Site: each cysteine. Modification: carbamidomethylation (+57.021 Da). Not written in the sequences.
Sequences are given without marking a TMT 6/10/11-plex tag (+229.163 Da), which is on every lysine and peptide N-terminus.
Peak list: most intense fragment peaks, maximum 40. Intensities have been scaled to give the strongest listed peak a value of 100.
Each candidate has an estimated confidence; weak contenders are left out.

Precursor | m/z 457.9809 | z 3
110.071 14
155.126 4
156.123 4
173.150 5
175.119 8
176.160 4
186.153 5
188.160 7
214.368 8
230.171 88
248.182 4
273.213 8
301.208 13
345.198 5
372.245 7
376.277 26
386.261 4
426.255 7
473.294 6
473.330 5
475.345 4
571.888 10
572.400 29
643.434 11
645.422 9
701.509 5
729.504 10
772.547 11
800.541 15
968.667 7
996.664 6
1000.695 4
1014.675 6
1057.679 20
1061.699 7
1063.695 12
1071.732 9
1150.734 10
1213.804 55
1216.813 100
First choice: AAKAPVK (prob. 99%)
Molecular formula: C55[13C]12H117N12[15N]3O14
Monoisotopic mass: 1370.9218 Da
Precursor mass error: -0.7 ppm
Measured neutral mass: 1370.921 Da
What each peak is: 376.277 (y1) | 475.345 (y2) | 572.400 (y3) | 643.434 (y4) | 1000.695 (y5) | 1071.732 (y6) | 301.208 (b1) | 372.245 (b2) | 729.504 (b3) | 800.541 (b4) | 996.664 (b6) | 273.213 (a1) | 701.509 (a3) | 772.547 (a4) | 968.667 (a6) | 230.171 (tag ion)

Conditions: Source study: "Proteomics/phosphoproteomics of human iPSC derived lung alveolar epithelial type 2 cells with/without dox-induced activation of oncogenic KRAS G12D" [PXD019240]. The origin of the sample is Homo sapiens. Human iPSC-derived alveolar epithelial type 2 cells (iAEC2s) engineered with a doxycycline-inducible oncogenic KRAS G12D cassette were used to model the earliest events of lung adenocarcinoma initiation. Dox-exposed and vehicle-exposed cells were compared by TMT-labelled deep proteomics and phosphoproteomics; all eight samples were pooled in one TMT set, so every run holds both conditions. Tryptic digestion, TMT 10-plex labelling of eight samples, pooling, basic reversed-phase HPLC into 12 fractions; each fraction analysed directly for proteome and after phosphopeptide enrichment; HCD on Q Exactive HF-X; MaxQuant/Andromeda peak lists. Protease: trypsin. Note that the instrument was Q Exactive HF-X. Charge deconvolution was applied to those fragments whose charge was readable.